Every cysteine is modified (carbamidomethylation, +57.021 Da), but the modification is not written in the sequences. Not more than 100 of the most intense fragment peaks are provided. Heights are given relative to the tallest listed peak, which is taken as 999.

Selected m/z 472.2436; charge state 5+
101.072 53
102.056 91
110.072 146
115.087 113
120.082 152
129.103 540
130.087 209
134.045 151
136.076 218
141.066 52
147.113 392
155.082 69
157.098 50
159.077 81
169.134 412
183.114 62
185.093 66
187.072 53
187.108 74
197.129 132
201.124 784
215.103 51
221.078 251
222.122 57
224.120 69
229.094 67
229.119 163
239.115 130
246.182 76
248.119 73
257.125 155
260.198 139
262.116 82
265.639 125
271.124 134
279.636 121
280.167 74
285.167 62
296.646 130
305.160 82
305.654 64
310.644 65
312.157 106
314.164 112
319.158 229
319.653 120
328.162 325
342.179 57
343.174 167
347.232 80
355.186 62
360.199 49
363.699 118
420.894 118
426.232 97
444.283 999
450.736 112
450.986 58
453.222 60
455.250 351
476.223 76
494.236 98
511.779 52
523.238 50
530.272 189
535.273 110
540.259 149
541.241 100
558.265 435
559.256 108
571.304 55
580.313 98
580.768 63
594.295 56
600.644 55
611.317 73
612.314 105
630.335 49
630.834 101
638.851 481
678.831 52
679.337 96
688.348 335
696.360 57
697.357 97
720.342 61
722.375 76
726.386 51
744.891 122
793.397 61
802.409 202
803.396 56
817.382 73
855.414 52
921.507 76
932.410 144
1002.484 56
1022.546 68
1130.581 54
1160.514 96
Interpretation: GERQSPVDIDTHTAKYDPSLK
ID confidence: 0.99
Calculated monoisotopic mass: 2356.1659 Da; Bonds covered: 16 of 20; Protein match: Carbonic anhydrase 2 (CA2, P00918); Protein positions: 25-45; Taxon: Homo sapiens; Neutral mass: 2356.182 Da
Marked peaks: [(101.07, "Q immonium"), (102.06, "E immonium"), (110.07, "H immonium"), (129.10, "y1-H2O"), (130.09, "y1-NH3"), (136.08, "Y immonium"), (147.11, "y1"), (157.10, "internal SP-CO"), (159.08, "a2"), (169.13, "internal PV-CO"), (183.11, "internal SL-H2O"), (185.09, "internal SP"), (187.07, "b2"), (187.11, "internal VD-CO"), (197.13, "internal PV"), (201.12, "internal SL"), (215.10, "internal VD"), (229.12, "internal DI"), (239.12, "internal TH"), (260.20, "y2"), (271.12, "b5-NH3 2+"), (279.64, "b5 2+"), (285.17, "internal RQ"), (312.16, "internal PVD"), (319.16, "b6-H2O 2+"), (319.65, "b6-NH3 2+"), (328.16, "b6 2+"), (343.17, "b3"), (347.23, "y3"), (420.89, "y11 3+"), (444.28, "y4"), (453.22, "b4-H2O"), (511.78, "y9 2+"), (530.27, "a5"), (535.27, "y14 3+"), (540.26, "b5-H2O"), (541.24, "b5-NH3"), (558.27, "b5"), (571.30, "y10-H2O 2+"), (580.31, "y10 2+"), (600.64, "y16 3+"), (630.83, "y11 2+"), (679.34, "y12-H2O 2+"), (688.35, "y12 2+"), (722.38, "y6"), (744.89, "y13 2+"), (793.40, "y14-H2O 2+"), (802.41, "y14 2+"), (921.51, "y8"), (1022.55, "y9")]

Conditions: Species of origin: Homo sapiens. The sample: method: Q Exactive, LC-MS/MS. The protease here was trypsin. The experiment used HCD for fragmentation.